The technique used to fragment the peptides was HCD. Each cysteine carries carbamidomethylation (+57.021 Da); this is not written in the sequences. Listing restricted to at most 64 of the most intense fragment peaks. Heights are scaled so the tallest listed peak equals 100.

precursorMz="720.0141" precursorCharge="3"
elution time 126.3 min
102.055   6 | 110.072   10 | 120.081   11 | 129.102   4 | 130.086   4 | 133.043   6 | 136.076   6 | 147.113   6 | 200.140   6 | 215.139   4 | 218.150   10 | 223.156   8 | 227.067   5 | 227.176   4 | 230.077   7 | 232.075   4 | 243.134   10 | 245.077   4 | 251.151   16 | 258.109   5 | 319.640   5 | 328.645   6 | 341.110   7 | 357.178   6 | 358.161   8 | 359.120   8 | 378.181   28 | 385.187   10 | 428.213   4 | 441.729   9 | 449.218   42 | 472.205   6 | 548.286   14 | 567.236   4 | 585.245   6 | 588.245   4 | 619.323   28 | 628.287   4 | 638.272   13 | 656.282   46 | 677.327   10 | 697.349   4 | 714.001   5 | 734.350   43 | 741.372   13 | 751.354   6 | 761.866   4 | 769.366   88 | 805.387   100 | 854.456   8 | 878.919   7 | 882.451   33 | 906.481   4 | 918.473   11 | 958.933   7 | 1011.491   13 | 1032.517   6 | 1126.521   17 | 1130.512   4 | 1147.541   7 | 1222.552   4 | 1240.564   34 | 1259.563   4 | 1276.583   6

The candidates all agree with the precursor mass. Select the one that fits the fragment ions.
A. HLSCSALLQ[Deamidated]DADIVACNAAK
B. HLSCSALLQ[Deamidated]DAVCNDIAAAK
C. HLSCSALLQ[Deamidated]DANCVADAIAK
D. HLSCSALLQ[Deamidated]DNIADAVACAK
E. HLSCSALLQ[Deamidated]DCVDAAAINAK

D
b and y ions matched: 15 for A, 15 for B, 15 for C, 24 for D and 15 for E.

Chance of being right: 0.99
Fragment matches: 805.387 y8+, 769.366 b7+, 656.282 b6+, 734.350 y7+, 449.218 y4+, 1240.564 b11+, 882.451 b8+, 619.323 y6+, 378.181 y3+, 1126.521 b10+, 251.151 b2+, 548.286 y5+, 1011.491 b9+, 741.372 a7+, 638.272 b6-H2O+, 918.473 y9+, 385.187 b7++, 243.134 int. LQ[Deamidated], 677.327 b12++, 110.072 imm(H), 218.150 y2+, 441.729 b8++, 223.156 a2+, 358.161 int. LQ[Deamidated]D, 854.456 a8+, 359.120 int. Q[Deamidated]DN, 230.077 int. DN, 1147.541 y11+, 357.178 int. ADAV, 1032.517 y10+, 585.245 b5+, 751.354 b7-H2O+, 200.140 y2-H2O+, 1276.583 y12+, 147.113 y1+, 472.205 int. LQ[Deamidated]DN, 133.043 imm(C(cam)), 328.645 b6++, 258.109 int. ADA, 319.640 b6-H2O++, 567.236 b5-H2O+, 1222.552 b11-H2O+, 628.287 a6+, 1259.563 y12-NH3+, 129.102 y1-H2O+, 232.075 int. AC, 130.086 y1-NH3+, 245.077 int. Q[Deamidated]D, 1130.512 y11-NH3+, 227.176 int. LL, 215.139 int. LQ[Deamidated]-CO